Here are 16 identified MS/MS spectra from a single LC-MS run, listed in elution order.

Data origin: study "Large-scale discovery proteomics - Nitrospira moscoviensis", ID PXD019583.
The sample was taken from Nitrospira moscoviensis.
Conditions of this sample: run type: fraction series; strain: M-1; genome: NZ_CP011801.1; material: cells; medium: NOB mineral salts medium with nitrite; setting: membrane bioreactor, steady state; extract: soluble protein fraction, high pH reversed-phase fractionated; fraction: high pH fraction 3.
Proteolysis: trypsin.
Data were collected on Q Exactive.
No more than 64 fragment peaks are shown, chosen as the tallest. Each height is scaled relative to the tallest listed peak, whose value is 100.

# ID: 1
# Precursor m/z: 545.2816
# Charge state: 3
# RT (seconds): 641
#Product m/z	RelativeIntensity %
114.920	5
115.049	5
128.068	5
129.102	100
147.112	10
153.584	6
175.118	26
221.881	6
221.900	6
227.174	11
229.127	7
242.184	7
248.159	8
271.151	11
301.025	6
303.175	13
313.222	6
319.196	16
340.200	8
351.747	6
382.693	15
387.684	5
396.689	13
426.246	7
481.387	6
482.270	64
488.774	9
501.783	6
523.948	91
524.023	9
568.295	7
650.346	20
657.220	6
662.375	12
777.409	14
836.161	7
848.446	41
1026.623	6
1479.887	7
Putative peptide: GGRPAESHVPRPAM[Oxidation]R
Posterior probability: 0.90
Not ruled out: nothing close
PTMs: oxidation on M14
Chemical formula: C67H112N26O20S
Intensity explained: 26%
Labelled peaks: b2 at 115.049, y1 at 175.118, b3 at 271.151, b8-H2O^2 at 387.684, b8^2 at 396.689, y4-CH4SO at 426.246, p-CH4SO^3 at 523.948

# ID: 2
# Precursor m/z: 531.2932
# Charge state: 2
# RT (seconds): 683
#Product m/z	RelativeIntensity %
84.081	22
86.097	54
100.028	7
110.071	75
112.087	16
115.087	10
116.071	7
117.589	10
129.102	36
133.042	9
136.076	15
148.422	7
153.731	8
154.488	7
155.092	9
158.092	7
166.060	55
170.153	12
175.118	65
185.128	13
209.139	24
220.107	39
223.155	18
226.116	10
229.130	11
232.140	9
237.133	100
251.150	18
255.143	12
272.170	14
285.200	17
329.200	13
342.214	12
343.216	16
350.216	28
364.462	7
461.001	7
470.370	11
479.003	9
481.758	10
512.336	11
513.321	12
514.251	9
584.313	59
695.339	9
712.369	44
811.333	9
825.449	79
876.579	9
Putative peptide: VHLQPSQPR
Posterior probability: 0.99
Not ruled out: nothing close
PTMs: none
Chemical formula: C46H76N16O13
Intensity explained: 60%
Labelled peaks: imm. L/I at 86.097, imm. H at 110.071, imm. R-NH3 at 112.087, y1-NH3 at 158.092, y1 at 175.118, a2 at 209.139, int HL-CO at 223.155, int QP at 226.116, b2 at 237.133, int HL at 251.150, y2-NH3 at 255.143, y2 at 272.170, b3 at 350.216, y8^2 at 481.758, y5 at 584.313, y6-NH3 at 695.339, y6 at 712.369, y7 at 825.449

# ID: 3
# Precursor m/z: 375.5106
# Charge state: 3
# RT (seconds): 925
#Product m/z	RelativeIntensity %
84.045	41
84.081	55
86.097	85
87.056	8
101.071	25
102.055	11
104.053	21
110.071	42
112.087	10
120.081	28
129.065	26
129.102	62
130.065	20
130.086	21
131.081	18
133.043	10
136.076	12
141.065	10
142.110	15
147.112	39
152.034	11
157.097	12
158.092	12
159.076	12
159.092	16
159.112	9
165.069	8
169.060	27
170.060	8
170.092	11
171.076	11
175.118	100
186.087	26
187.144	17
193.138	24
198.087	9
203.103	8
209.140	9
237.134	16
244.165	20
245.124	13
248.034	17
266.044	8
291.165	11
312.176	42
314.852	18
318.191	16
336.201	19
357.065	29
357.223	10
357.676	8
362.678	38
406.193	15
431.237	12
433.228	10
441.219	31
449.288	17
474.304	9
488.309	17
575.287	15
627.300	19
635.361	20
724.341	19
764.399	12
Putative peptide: GQQSPWEHR
Posterior probability: 0.99
Not ruled out: nothing close
PTMs: none
Chemical formula: C48H69N17O15
Intensity explained: 35%
Labelled peaks: imm. E-H2O at 84.045, imm. Q at 101.071, imm. E at 102.055, imm. H at 110.071, imm. R-NH3 at 112.087, a2 at 158.092, imm. W at 159.092, b2-NH3 at 169.060, y1 at 175.118, b2 at 186.087, y2 at 312.176, y5^2 at 362.678, y6^2 at 406.193, y3 at 441.219, y4 at 627.300, y5 at 724.341

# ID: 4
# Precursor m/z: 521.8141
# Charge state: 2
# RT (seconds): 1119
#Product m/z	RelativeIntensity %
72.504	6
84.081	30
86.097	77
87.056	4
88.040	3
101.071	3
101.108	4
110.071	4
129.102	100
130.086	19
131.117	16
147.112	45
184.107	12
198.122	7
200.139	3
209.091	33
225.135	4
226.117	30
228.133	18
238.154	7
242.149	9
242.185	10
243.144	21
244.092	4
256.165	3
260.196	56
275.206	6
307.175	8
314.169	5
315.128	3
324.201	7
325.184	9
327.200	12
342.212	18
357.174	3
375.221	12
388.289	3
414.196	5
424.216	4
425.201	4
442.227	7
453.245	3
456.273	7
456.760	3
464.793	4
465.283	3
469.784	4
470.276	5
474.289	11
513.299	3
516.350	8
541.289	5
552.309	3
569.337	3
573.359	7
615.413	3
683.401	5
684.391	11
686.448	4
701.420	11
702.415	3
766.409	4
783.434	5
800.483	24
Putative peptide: NKVQVVDLK
Posterior probability: 0.99
Not ruled out: nothing close
PTMs: none
Chemical formula: C46H83N13O14
Intensity explained: 77%
Labelled peaks: imm. K-NH3 at 84.081, imm. L/I at 86.097, a1 at 87.056, imm. D at 88.040, imm. Q at 101.071, imm. K at 101.108, y1-H2O at 129.102, y1-NH3 at 130.086, y1 at 147.112, int VQ-CO at 200.139, b2-H2O at 225.135, b2-NH3 at 226.117, int VQ at 228.133, y2-H2O at 242.185, b2 at 243.144, y2 at 260.196, int VVD at 314.169, b3-H2O at 324.201, b3-NH3 at 325.184, int VQV at 327.200, b3 at 342.212, y3 at 375.221, int QVVD at 442.227, b4-NH3 at 453.245, y8^2 at 464.793, y4 at 474.289, p-NH3^2 at 513.299, b5-NH3 at 552.309, b5 at 569.337, y5 at 573.359, y6-H2O at 683.401, y6-NH3 at 684.391, y6 at 701.420, b7-NH3 at 766.409, b7 at 783.434, y7 at 800.483

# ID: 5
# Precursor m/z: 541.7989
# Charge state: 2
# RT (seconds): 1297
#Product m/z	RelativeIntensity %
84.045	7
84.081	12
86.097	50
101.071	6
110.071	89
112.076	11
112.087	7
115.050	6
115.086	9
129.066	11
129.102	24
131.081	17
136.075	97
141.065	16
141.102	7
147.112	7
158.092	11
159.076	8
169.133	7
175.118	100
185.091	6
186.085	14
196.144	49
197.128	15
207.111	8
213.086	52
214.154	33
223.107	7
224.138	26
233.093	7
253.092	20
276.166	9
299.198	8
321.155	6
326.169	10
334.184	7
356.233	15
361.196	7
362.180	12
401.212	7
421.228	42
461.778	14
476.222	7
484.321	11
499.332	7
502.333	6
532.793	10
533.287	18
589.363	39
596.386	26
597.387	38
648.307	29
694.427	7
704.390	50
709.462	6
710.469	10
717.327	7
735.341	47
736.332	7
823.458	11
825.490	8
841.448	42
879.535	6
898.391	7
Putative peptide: QIHDSLITR
Posterior probability: 0.99
Not ruled out: nothing close
PTMs: none
Chemical formula: C46H79N15O15
Intensity explained: 47%
Labelled peaks: imm. Q-NH3 at 84.045, imm. L/I at 86.097, a1 at 101.071, imm. H at 110.071, imm. R-NH3 at 112.087, y1-NH3 at 158.092, y1 at 175.118, a2 at 214.154, b2-H2O at 224.138, int HD at 253.092, y2 at 276.166, b3-H2O at 361.196, b3-NH3 at 362.180, y7^2 at 421.228, b4-H2O at 476.222, y4-H2O at 484.321, y4 at 502.333, p-H2O^2 at 532.793, p-NH3^2 at 533.287, y5 at 589.363, y6 at 704.390, y7 at 841.448

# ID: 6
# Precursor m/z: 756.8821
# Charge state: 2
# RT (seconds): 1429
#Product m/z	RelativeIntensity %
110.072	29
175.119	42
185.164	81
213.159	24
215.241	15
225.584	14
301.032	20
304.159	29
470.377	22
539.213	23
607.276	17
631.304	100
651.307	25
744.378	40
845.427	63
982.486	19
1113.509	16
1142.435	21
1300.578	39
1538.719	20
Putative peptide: LVSSSGHTIPTEER
Posterior probability: 0.99
Not ruled out: nothing close
PTMs: none
Chemical formula: C63H105N19O24
Intensity explained: 71%
Labelled peaks: imm. H at 110.072, y1 at 175.119, a2 at 185.164, b2 at 213.159, y2 at 304.159, y5 at 631.304, y6 at 744.378, y7 at 845.427, y8 at 982.486, y12 at 1300.578

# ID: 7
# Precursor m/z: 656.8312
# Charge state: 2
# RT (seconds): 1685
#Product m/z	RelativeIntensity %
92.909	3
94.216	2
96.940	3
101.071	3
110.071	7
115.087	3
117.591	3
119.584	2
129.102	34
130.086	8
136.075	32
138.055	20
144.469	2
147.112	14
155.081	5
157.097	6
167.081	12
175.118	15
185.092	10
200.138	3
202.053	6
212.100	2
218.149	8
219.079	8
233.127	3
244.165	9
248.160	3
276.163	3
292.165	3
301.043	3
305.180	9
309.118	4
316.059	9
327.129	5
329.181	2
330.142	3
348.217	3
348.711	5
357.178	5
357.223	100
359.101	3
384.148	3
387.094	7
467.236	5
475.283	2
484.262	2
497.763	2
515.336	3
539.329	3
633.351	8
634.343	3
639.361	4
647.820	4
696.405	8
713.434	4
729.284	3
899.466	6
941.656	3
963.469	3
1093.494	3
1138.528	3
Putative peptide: [Gln->pyro-Glu]-QSQGTDPTALRR
Posterior probability: 0.90
Not ruled out: nothing close
PTMs: cyclisation to pyroglutamate on the N-terminus
Chemical formula: C53H89N19O20
Intensity explained: 35%
Labelled peaks: imm. Q at 101.071, y1 at 175.118, b3-H2O at 309.118, b3 at 327.129, y6-H2O^2 at 348.217, y6-NH3^2 at 348.711, y6^2 at 357.223, b4 at 384.148, y4 at 515.336, int PTALR at 539.329, p-H2O^2 at 647.820, y6-NH3 at 696.405, y6 at 713.434, b11 at 1138.528

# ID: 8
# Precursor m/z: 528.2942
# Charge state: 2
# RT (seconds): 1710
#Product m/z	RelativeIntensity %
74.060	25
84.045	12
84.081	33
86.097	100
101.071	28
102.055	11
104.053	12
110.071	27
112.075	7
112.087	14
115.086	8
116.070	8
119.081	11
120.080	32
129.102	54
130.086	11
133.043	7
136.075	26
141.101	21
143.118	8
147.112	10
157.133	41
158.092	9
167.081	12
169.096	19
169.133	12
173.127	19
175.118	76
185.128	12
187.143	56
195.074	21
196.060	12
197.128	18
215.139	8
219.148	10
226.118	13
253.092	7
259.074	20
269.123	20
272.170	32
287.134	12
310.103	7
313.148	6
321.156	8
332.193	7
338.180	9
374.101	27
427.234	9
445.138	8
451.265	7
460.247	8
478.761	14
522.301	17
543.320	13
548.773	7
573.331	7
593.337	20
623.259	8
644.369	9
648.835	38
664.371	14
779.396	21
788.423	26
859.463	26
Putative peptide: VPAGSALAVDR
Posterior probability: 0.99
Not ruled out: nothing close
PTMs: none
Chemical formula: C45H78N14O15
Intensity explained: 29%
Labelled peaks: imm. L/I at 86.097, imm. R-NH3 at 112.087, y1-NH3 at 158.092, a2 at 169.133, y1 at 175.118, b2 at 197.128, int PAG at 226.118, int AGSA at 287.134, int PAGS at 313.148, y4 at 460.247, y10^2 at 478.761, y5 at 573.331, y6 at 644.369, y8 at 788.423, y9 at 859.463

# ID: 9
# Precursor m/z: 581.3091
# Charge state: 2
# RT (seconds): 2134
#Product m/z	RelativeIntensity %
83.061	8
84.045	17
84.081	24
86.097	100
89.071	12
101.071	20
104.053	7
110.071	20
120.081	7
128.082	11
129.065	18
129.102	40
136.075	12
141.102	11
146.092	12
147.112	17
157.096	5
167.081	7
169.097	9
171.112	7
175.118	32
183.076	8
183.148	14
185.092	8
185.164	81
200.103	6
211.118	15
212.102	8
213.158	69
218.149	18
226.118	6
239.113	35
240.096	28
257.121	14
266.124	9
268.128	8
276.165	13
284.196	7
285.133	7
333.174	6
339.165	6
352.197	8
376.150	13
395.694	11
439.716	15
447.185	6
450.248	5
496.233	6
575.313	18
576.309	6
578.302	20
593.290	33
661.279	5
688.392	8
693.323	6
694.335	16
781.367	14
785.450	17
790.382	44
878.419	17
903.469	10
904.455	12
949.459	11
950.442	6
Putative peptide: LVAPSTPYDAK
Posterior probability: 0.99
Not ruled out: nothing close
PTMs: none
Chemical formula: C53H84N12O17
Intensity explained: 52%
Labelled peaks: imm. K-NH3 at 84.081, imm. L/I at 86.097, y1-H2O at 129.102, imm. Y at 136.075, int AP-CO at 141.102, y1 at 147.112, int PS-CO at 157.096, int PS-H2O at 167.081, int AP at 169.097, int VA at 171.112, int PS at 185.092, a2 at 185.164, b2 at 213.158, y2 at 218.149, b3 at 284.196, y3 at 333.174, int PYD at 376.150, y8^2 at 439.716, int PYDA at 447.185, y4 at 496.233, y5 at 593.290, int PSTPYD at 661.279, y6 at 694.335, y7 at 781.367, y8 at 878.419, y9 at 949.459
Likely co-fragmented peptide: QQLPDQFQR, charge 2, m/z 580.29; its peaks: y1 at 175.118, b2 at 257.121, y4 at 578.302, y5 at 693.323, y6 at 790.382, y7 at 903.469

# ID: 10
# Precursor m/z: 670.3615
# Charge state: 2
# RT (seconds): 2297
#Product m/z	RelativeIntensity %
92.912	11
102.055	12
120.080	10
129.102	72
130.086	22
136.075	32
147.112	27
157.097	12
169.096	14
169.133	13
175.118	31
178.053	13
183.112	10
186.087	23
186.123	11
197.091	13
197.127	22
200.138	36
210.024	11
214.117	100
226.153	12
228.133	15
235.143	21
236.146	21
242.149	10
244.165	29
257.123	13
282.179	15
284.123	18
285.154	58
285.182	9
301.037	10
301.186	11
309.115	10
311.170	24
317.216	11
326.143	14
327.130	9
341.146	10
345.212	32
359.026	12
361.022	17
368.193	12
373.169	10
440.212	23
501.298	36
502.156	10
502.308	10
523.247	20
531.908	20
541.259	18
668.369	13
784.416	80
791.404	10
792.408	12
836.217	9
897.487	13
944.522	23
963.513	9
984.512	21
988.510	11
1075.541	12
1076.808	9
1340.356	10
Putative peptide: VNAASLPADGVTPK
Posterior probability: 0.99
Not ruled out: nothing close
PTMs: none
Chemical formula: C58H98N16O20
Intensity explained: 47%
Labelled peaks: y1-H2O at 129.102, y1-NH3 at 130.086, y1 at 147.112, a2 at 186.123, b2-NH3 at 197.091, b2 at 214.117, y2-H2O at 226.153, y2 at 244.165, int NAA at 257.123, int LPA at 282.179, int PAD at 284.123, b3 at 285.154, int PADG at 341.146, y3 at 345.212, int DGVT at 373.169, int PADGV at 440.212, y5 at 501.298, int PADGVT at 541.259, y8 at 784.416

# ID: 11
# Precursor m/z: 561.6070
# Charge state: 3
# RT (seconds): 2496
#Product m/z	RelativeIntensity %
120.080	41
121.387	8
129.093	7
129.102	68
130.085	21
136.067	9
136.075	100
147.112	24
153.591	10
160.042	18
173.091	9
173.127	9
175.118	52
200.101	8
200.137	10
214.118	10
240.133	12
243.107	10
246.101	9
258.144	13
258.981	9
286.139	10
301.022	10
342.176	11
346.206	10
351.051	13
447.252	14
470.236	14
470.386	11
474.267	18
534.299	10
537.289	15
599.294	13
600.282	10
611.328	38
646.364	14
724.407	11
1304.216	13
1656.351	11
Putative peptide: QVNQFYQEAQTAQK
Posterior probability: 0.90
Not ruled out: nothing close
PTMs: none
Chemical formula: C73H111N21O25
Intensity explained: 55%
Labelled peaks: imm. F at 120.080, y1-H2O at 129.102, y1-NH3 at 130.085, imm. Y at 136.075, y1 at 147.112, int TA at 173.091, int AQ at 200.101, a2 at 200.137, int VN at 214.118, int NQ at 243.107, y2-NH3 at 258.144, b3 at 342.176, y3 at 346.206, y4 at 447.252, b4 at 470.236, b5-H2O at 599.294, b5-NH3 at 600.282

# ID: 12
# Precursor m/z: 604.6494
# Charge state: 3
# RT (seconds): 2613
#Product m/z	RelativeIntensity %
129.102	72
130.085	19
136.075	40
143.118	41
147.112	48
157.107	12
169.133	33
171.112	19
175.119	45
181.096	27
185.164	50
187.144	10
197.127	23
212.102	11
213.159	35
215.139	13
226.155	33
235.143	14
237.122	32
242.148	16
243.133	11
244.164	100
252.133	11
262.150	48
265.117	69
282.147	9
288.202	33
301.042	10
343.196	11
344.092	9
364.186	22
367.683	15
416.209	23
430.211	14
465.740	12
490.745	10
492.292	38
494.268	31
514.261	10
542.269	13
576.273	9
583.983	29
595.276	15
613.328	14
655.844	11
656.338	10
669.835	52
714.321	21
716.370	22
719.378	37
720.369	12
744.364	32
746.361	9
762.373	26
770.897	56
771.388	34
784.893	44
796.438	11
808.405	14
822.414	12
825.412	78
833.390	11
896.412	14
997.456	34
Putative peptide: RQQLSPDLRDEVMPK
Posterior probability: 0.90
Not ruled out: nothing close
PTMs: none
Chemical formula: C76H130N24O25S
Intensity explained: 33%
Labelled peaks: y1-H2O at 129.102, y1-NH3 at 130.085, y1 at 147.112, y2-H2O at 226.155, y2 at 244.164, y8^2 at 494.268, int LRDE at 514.261, b5 at 613.328, b11^2 at 669.835, b12^2 at 719.378, b13^2 at 784.893, b7-NH3 at 808.405, b7 at 825.412

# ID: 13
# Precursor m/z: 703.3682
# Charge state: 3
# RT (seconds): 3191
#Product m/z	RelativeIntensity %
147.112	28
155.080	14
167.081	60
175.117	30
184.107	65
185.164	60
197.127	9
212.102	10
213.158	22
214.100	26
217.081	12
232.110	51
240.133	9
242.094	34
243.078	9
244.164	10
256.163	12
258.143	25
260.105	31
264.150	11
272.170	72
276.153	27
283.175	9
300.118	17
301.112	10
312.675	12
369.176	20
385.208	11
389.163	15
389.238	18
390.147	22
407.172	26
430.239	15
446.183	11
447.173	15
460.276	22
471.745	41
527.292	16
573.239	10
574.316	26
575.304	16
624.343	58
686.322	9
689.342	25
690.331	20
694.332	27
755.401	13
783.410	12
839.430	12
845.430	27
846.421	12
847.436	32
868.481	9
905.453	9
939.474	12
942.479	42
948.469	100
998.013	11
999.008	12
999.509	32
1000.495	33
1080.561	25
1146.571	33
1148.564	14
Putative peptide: IVSDQEIERAELTPPPGTR
Posterior probability: 0.90
Not ruled out: nothing close
PTMs: none
Chemical formula: C90H150N26O32
Intensity explained: 25%
Labelled peaks: y1 at 175.117, a2 at 185.164, b2 at 213.158, y5^2 at 264.150, y6^2 at 312.675, y4 at 430.239, y5 at 527.292, y6 at 624.343, y14^2 at 783.410, y15^2 at 847.436, y17-H2O^2 at 939.474, y17^2 at 948.469, y18^2 at 998.013

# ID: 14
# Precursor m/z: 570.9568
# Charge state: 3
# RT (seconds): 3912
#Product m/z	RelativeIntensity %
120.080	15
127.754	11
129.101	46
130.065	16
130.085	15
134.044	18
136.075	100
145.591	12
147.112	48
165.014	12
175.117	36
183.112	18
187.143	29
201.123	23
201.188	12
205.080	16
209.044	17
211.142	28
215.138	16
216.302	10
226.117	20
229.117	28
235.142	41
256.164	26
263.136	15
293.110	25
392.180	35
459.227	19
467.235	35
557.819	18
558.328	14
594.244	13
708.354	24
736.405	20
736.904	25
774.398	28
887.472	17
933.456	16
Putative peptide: VYEVVTSPQDFEAVK
Posterior probability: 0.90
Not ruled out: nothing close
PTMs: none
Chemical formula: C78H119N17O26
Intensity explained: 43%
Labelled peaks: imm. F at 120.080, y1-H2O at 129.101, y1-NH3 at 130.085, imm. Y at 136.075, y1 at 147.112, a2 at 235.142, b2 at 263.136, b3 at 392.180, y8^2 at 467.235, y6 at 708.354, y8 at 933.456

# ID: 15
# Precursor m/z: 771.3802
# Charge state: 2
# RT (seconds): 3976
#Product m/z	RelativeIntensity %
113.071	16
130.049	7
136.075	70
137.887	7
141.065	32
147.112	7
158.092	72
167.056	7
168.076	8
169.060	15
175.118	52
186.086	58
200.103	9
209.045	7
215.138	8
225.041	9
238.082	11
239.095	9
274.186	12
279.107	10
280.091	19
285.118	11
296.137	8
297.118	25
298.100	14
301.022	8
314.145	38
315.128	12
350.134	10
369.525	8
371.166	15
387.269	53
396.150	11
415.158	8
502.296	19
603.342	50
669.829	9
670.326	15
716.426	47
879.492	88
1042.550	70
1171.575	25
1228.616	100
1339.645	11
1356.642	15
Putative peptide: NAQGEYYLTDIVR
Posterior probability: 0.99
Not ruled out: nothing close
PTMs: none
Chemical formula: C68H104N18O23
Intensity explained: 78%
Labelled peaks: imm. Y at 136.075, a2 at 158.092, b2-H2O at 168.076, b2-NH3 at 169.060, y1 at 175.118, b2 at 186.086, int AQ at 200.103, int LT at 215.138, y2 at 274.186, b3-H2O at 296.137, b3-NH3 at 297.118, b3 at 314.145, int QGE at 315.128, int GEY at 350.134, b4 at 371.166, y3 at 387.269, y4 at 502.296, y5 at 603.342, y11-H2O^2 at 669.829, y11-NH3^2 at 670.326, y6 at 716.426, y7 at 879.492, y8 at 1042.550, y10 at 1228.616, y11-NH3 at 1339.645

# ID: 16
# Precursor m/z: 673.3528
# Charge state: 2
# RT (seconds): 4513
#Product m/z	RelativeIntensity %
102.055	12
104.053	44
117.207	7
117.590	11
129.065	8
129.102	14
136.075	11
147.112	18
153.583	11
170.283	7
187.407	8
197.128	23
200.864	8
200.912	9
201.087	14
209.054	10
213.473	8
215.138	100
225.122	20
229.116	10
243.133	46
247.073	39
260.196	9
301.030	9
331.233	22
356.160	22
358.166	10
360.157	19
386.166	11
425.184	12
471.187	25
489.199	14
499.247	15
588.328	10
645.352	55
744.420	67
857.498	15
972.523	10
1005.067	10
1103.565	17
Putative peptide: ELMDIVGGAEALK
Posterior probability: 0.99
Not ruled out: nothing close
PTMs: none
Chemical formula: C58H100N14O20S
Intensity explained: 77%
Labelled peaks: a1 at 102.055, imm. M at 104.053, int GA at 129.065, y1-H2O at 129.102, y1 at 147.112, int AE at 201.087, a2 at 215.138, b2-H2O at 225.122, int DI at 229.116, b2 at 243.133, int MD at 247.073, y2 at 260.196, y3 at 331.233, b3-H2O at 356.160, int LMD at 360.157, b4-H2O at 471.187, b4 at 489.199, y6 at 588.328, y7 at 645.352, y8 at 744.420, y9 at 857.498, y10 at 972.523, y11 at 1103.565